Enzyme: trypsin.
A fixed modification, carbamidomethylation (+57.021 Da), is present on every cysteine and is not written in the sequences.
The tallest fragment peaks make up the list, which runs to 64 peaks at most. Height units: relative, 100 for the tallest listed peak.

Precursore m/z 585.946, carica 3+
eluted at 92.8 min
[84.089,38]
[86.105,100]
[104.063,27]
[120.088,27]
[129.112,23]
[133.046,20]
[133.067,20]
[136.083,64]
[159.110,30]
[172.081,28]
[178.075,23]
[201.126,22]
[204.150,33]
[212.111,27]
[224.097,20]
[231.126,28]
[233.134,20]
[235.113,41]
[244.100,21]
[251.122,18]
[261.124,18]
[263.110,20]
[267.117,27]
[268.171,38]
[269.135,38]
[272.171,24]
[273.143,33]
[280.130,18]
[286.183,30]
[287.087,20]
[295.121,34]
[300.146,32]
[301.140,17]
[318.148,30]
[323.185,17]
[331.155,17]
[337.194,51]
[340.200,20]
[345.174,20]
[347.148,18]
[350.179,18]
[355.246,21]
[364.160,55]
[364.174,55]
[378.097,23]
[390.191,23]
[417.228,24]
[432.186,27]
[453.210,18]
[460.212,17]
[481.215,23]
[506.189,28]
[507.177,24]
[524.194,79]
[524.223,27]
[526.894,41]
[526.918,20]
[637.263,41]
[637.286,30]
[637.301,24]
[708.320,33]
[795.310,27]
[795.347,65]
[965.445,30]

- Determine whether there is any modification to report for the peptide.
  No, none to report.

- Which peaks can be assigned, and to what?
  imm. C(cam) 133.05, a2 159.11, b3-H2O 268.17, b3 286.18, int(SVM) 318.15, y3-NH3 347.15, y3 364.16, int(CCG) 378.10, b4 417.23, int(YPNG) 432.19, int(SVMY) 481.22, y4-H2O 506.19, y4-NH3 507.18, y4 524.19, y5 637.29, y6 708.32, y7 795.35, y9 965.45

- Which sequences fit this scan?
    VSVMYPNGLSALCCGK [very high]

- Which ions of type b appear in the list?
  b3 and b4.